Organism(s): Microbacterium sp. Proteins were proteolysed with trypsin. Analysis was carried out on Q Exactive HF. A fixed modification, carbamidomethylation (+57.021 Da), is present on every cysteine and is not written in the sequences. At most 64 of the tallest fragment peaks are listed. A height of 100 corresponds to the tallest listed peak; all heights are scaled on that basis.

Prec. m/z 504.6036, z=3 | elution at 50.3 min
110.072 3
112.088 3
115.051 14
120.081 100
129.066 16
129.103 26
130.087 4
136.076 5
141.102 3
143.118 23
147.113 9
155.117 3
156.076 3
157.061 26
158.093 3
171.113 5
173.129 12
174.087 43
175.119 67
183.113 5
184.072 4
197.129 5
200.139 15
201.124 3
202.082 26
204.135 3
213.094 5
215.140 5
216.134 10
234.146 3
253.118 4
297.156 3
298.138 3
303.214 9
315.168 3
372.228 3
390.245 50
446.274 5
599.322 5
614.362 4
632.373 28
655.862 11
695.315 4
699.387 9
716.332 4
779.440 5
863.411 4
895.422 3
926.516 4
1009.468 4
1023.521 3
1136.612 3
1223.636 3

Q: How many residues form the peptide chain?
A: Number of residues: 12.

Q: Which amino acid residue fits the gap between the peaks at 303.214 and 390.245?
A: Observed 87.031, residue mass 87.032, matched to serine (S).

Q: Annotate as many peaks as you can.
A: 112.088: immonium R-NH3, 120.081: immonium F, 158.093: y1-NH3, 173.129: internal SL-CO, 174.087: a2, 175.119: y1, 183.113: internal SL-H2O, 184.072: b2-H2O, 201.124: internal SL, 202.082: b2, 216.134: internal SK, 297.156: b3-H2O, 298.138: b3-NH3, 303.214: y2, 315.168: b3, 390.245: y3, 599.322: y9(2+), 614.362: y5-H2O, 632.373: y5, 655.862: y10(2+), 699.387: y11(2+), 716.332: b6-NH3, 779.440: y6, 863.411: b7-NH3, 926.516: y7, 1009.468: b8

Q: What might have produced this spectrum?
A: NSLDRFFEISKR
Probability correct: 0.99
Other candidates: nothing close

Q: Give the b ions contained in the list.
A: b2, b3 and b8.

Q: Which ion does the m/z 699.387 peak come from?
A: Assignment for m/z 699.387: y11(2+), i.e. the last 11 residues (SLDRFFEISKR), charge 2+.

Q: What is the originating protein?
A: NCS2 family permease (NMQ05_05490, A0ACD4B9J7, Microbacterium maritypicum), residues 15 to 26 (shared; other genes: 1).

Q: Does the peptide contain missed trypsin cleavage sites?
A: Yes: after R5 and K11 (2 in all).